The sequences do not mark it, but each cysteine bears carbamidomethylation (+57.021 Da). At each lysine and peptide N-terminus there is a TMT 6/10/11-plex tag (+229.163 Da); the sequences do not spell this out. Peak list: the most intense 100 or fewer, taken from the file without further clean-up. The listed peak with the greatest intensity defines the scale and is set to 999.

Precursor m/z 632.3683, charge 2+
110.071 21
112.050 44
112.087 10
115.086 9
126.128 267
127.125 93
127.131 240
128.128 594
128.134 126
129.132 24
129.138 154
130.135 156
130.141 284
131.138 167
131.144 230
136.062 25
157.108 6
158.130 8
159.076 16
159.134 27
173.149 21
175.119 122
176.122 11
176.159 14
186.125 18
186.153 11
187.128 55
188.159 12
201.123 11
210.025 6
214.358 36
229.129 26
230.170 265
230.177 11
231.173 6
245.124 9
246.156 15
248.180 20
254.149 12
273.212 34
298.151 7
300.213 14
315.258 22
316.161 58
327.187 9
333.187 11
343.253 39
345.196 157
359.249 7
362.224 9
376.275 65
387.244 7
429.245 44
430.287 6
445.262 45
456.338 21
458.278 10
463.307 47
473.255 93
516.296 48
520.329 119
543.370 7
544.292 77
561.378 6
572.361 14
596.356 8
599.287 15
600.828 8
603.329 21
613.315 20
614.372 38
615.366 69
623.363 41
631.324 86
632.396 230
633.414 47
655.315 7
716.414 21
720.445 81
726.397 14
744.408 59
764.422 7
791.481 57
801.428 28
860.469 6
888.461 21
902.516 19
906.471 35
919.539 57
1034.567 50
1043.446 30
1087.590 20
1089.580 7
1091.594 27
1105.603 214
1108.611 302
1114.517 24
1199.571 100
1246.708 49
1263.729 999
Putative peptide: DQASLGSK
Assignment confidence: 0.99
Calculated monoisotopic mass: 1262.7236 Da
Matched intensity: 67%
Cleavages seen: 6 of 7
Protein: Kallikrein-8 (KLK8, O60259)
Measured neutral mass: 1262.722 Da
What each peak is: 126.128 tag reporter, 127.125 tag reporter, 127.131 tag reporter, 128.128 tag reporter, 128.134 tag reporter, 129.132 tag reporter, 129.138 tag reporter, 130.135 tag reporter, 130.141 tag reporter, 131.138 tag reporter, 131.144 tag reporter, 230.170 whole tag, 231.173 whole tag+i, 345.196 b(1), 359.249 y(1)-NH3, 376.275 y(1), 445.262 a(2), 463.307 y(2), 473.255 b(2), 516.296 a(3), 520.329 y(3), 544.292 b(3), 613.315 b(4)-H2O, 623.363 precursor-H2O(2+), 716.414 a(5), 720.445 y(5), 726.397 b(5)-H2O, 744.408 b(5), 791.481 y(6), 801.428 b(6), 860.469 a(7), 888.461 b(7), 902.516 y(7)-NH3, 919.539 y(7), 1263.729 precursor

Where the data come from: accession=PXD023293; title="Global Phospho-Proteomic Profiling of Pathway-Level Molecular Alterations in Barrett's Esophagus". Organism: Homo sapiens. Experimental condition: material: esophageal biopsy; multiplexed: Barrett's esophagus, paired adjacent normal and non-Barrett's control biopsies. Proteins were proteolysed with trypsin. Source instrument: Q Exactive HF-X. Multiply charged fragments may be listed at their singly charged m/z, since the data were charge-deconvoluted.